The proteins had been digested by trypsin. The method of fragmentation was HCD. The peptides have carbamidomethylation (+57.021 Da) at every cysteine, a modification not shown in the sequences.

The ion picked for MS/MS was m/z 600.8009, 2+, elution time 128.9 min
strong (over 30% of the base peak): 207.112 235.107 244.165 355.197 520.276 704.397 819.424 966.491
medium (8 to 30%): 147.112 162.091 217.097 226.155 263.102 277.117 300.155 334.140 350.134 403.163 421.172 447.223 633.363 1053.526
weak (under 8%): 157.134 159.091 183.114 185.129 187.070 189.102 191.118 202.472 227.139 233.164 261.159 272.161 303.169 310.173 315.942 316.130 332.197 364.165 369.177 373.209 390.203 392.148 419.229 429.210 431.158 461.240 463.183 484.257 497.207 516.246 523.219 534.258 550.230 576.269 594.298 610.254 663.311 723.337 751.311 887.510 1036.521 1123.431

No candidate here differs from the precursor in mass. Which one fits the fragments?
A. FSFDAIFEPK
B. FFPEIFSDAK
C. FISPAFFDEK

Option A. Number of matched b and y ions: 11 for A, 2 for B and 3 for C.

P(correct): 99%
Ion assignments:
m/z 147.112: y1 +K
m/z 244.165: y2 +P
m/z 373.209: y3 +E
m/z 520.276: y4 +F
m/z 633.363: y5 +I
m/z 704.397: y6 +A
m/z 819.424: y7 +D
m/z 966.491: y8 +F
m/z 1053.526: y9 +S
m/z 235.107: b2 +FS
m/z 497.207: b4 +FD
m/z 226.155: y2-H2O
m/z 227.139: y2-NH3
m/z 355.197: y3-H2O
m/z 217.097: b2-H2O
m/z 364.165: b3-H2O
m/z 550.230: b5-H2O
m/z 663.311: b6-H2O
m/z 207.112: a2
m/z 157.134: AI-CO internal
m/z 185.129: AI internal
m/z 187.070: DA internal
m/z 233.164: IF-CO internal
m/z 261.159: IF internal
m/z 263.102: FD internal
m/z 277.117: FE internal
m/z 300.155: DAI internal
m/z 332.197: AIF internal
m/z 334.140: FDA internal
m/z 350.134: SFD internal
m/z 390.203: IFE internal
m/z 421.172: SFDA internal
m/z 447.223: FDAI internal
m/z 461.240: AIFE internal